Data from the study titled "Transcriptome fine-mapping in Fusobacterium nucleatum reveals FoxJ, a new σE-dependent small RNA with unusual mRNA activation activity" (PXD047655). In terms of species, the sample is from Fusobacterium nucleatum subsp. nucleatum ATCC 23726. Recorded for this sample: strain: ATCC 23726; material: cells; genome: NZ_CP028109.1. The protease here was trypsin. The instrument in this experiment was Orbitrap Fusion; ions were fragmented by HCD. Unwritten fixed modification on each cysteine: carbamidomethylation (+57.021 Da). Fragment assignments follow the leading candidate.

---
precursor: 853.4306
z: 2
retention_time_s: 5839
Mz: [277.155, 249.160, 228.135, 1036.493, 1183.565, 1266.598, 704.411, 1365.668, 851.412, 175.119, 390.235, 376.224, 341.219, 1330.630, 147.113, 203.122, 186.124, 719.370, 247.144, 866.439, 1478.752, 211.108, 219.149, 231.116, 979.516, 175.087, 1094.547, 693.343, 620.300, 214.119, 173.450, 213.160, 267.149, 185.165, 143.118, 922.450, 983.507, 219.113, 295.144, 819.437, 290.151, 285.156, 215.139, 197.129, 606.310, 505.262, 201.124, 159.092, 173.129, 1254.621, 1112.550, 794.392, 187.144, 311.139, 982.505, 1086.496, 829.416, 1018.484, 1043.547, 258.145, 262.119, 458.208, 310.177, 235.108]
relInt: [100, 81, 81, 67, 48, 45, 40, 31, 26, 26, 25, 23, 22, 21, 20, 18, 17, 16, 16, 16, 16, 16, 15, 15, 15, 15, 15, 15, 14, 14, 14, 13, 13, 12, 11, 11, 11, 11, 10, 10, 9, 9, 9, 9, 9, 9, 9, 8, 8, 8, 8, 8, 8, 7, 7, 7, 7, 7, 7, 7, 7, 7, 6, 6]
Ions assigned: 147.113 = y1+, 249.160 = a2+, 262.119 = int FGG, 277.155 = b2+, 376.224 = b3+, 390.235 = y4+, 505.262 = y5+, 606.310 = y6+, 693.343 = y7+, 794.392 = y8+, 851.412 = y9+, 922.450 = y10+, 1018.484 = y12-H2O+, 1036.493 = y12+, 1183.565 = y13+, 1330.630 = y14+
Proposed peptides: {"YLVFFGGAGTSTDSGVK": "90%"}
Mods: none
Chemical formula: C78H116N18O25
Error: +6.3 ppm
Backbone bonds with an ion: 12 of 16
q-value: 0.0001
Protein match: NAD-dependent protein deacetylase (cobB, Q8REC3)
Residues: 21-37
Species: Fusobacterium nucleatum
Precursor neutral mass: 1704.847 Da
Order not fixed by the main ion series: Y1-L2, S14-V16